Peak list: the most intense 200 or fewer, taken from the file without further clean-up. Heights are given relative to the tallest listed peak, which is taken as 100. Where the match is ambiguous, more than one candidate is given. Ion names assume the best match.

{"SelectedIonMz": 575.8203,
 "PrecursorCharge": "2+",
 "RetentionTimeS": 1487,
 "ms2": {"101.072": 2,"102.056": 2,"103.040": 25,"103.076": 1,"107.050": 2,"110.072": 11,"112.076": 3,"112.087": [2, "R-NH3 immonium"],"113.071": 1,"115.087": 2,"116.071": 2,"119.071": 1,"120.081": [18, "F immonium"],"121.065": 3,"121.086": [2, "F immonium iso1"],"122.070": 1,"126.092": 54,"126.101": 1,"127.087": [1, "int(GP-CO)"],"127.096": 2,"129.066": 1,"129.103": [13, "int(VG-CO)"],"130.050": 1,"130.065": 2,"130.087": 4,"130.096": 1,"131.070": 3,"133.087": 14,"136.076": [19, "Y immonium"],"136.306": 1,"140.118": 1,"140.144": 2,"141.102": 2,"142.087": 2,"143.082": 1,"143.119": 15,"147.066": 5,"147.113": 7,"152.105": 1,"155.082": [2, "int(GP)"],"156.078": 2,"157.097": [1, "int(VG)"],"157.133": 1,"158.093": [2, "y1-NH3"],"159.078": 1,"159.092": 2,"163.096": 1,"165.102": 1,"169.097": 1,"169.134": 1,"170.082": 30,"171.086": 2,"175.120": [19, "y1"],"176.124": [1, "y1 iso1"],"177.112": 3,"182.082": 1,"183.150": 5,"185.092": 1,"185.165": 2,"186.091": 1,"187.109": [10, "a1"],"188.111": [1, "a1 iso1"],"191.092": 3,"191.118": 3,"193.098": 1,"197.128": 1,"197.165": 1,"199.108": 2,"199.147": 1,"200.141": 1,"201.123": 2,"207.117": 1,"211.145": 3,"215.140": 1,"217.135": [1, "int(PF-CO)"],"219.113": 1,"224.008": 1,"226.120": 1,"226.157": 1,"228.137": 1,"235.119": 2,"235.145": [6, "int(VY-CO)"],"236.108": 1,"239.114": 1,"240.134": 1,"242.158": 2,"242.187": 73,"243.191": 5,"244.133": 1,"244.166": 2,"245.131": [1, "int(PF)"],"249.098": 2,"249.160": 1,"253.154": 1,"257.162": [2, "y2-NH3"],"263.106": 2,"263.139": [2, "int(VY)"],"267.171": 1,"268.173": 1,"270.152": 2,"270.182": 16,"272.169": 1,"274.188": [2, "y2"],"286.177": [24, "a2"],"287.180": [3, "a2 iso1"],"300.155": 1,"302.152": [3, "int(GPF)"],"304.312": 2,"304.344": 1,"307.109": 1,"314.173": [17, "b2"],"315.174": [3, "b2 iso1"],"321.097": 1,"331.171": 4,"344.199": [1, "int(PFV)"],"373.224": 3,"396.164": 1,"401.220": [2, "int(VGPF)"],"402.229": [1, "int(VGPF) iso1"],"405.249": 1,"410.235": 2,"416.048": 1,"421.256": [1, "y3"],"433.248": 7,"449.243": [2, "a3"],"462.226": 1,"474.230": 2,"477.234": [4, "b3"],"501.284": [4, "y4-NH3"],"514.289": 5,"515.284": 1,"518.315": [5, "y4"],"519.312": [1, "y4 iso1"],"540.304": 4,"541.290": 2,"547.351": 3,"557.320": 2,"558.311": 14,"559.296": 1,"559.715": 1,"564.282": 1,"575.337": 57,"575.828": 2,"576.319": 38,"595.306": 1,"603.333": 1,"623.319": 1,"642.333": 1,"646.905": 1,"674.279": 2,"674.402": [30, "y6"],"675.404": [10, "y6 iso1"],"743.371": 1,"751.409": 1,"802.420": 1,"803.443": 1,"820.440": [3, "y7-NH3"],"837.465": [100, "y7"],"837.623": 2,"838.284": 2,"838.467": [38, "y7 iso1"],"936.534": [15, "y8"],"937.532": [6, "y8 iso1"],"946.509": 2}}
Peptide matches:
- K(mal)VYVGPFVR 99%
Modified residues: malonylation on K1 | Molecular formula: C55H83N13O14 | Calculated mass: 1149.6182 Da | Backbone bonds with an ion: 7 of 8 | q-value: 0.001 | Measured neutral mass: 1149.626 Da | Order not shown by the fragments: V4-G5

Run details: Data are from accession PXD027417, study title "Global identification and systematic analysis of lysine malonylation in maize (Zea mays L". The sample derives from Zea mays. Recorded for this sample: strain: Qingnong-11; material: young leaves; time: four-leaf stage; setting: greenhouse, 25 °C; extract: anti-malonyllysine antibody enrichment of tryptic peptides. The peptides result from digestion with trypsin. MS/MS on Q Exactive Plus, fragmentation by HCD.